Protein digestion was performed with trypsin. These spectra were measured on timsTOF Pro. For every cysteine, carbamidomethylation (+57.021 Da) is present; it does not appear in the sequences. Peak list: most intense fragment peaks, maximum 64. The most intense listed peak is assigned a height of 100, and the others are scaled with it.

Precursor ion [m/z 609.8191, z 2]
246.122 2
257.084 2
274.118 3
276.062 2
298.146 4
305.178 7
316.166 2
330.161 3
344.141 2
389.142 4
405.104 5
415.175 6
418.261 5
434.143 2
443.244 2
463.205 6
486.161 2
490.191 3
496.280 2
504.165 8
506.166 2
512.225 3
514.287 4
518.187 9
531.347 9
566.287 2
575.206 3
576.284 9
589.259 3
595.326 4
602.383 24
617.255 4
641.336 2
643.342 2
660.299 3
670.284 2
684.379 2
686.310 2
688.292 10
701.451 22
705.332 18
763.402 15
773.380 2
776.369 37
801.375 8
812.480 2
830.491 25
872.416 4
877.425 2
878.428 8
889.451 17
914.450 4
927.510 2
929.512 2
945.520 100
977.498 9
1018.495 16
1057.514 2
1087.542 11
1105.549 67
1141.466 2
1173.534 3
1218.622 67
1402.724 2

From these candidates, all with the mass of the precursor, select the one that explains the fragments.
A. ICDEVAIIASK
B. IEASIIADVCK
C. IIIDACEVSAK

ICDEVAIIASK, candidate A. Matched b and y ion counts: 15 for A, 2 for B and 3 for C.

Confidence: 99%
Ion assignments: a2 at 246.12 | b2 at 274.12 | internal CD at 276.06 | y3 at 305.18 | internal DEV at 344.14 | b3 at 389.14 | internal CDE at 405.10 | y4 at 418.26 | a4 at 490.19 | b4 at 518.19 | y5 at 531.35 | a5 at 589.26 | y6 at 602.38 | b5 at 617.26 | a6 at 660.30 | b6-H2O at 670.28 | b6 at 688.29 | y7 at 701.45 | a7 at 773.38 | b7 at 801.38 | y8-H2O at 812.48 | y8 at 830.49 | b8 at 914.45 | y9-H2O at 927.51 | y9 at 945.52 | y10-H2O at 1087.54 | y10 at 1105.55 | precursor at 1218.62